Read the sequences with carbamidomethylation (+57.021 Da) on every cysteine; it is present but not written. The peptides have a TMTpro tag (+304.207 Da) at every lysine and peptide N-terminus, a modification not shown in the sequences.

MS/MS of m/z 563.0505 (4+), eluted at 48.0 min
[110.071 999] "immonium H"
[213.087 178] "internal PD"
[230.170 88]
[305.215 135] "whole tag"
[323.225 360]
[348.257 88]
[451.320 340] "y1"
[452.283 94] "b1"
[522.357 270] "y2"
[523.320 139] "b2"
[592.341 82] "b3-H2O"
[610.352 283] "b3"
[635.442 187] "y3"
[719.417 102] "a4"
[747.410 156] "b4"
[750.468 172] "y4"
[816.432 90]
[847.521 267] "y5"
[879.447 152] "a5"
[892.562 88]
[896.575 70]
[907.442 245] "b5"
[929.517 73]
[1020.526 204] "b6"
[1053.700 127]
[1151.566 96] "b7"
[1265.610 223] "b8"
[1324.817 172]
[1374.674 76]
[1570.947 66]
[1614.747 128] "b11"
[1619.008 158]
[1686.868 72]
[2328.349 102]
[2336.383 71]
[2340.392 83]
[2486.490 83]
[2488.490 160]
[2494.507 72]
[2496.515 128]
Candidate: FASHCLMNHPDLAK, confident, 99%
PTMs: only the fixed ones | Chemical formula: C87[13C]14H159N23[15N]4O26S2 | Calculated mass: 2248.1742 Da | Mass error: -0.6 ppm | Bond coverage: 13 of 13 | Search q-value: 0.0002 | Residues the ladder does not order: none

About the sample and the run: The biological material was derived from Rattus norvegicus. Experimental condition: material: hippocampus; time: aged (70 weeks old at start); tmt mix: ethanol gavage and water gavage rats; fraction: 10. Digest: trypsin. Which instrument? Q Exactive HF.